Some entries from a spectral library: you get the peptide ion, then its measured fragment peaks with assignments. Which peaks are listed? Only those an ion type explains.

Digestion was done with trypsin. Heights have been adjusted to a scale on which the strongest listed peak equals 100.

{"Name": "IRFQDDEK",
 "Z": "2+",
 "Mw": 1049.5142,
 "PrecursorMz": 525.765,
 "mz": [84.0445,84.0809,86.0965,101.1071,102.0550,120.0807,129.1022,130.0863,147.1128,253.1655,258.1446,270.1925,276.1555,391.1836,417.2627,516.7575,517.2511,545.3201,660.3453,775.3732,781.3328,876.4218,904.4175],
 "intensity": [8,45,18,3,14,3,100,36,47,16,65,9,44,10,3,6,4,8,25,91,4,8,21],
 "annotation": ["E-H2O immonium","K-NH3 immonium","L/I immonium","K immonium","E immonium","F immonium","y1-H2O","y1-NH3","y1","b2-NH3","y2-H2O","b2","y2","y3","b3","p-H2O^2","p-NH3^2","b4","b5","b6","y6","a7","b7"]}
Confidence: 99%

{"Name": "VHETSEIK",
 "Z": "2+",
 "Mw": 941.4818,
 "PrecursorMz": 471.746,
 "mz": [84.0814,129.1004,130.0844,147.1113,209.1377,237.1300,260.1935,366.1777,371.2358,476.2692,577.3180,665.2947,683.3019,688.3431,706.3651,843.4154],
 "intensity": [10,18,9,18,15,55,23,29,9,12,10,32,36,19,100,76],
 "annotation": ["K-NH3 immonium","y1-H2O","y1-NH3","y1","a2","b2","y2","b3","y3-H2O","y4","y5","b6-H2O","b6","y6-H2O","y6","y7"]}
Confidence: 99%

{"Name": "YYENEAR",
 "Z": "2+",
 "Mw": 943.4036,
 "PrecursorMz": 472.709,
 "mz": [84.0445,87.0554,102.0551,136.0757,158.0929,175.1192,229.1289,244.0931,246.1560,299.1388,327.1337,375.1978,489.2418,600.2728,618.2839,781.3479],
 "intensity": [1,1,1,100,2,7,1,1,10,31,3,2,11,5,33,13],
 "annotation": ["E-H2O immonium","N immonium","E immonium","Y immonium","y1-NH3","y1","y2-NH3","int. EN","y2","a2","b2","y3","y4","y5-H2O","y5","y6"]}
Confidence: 99%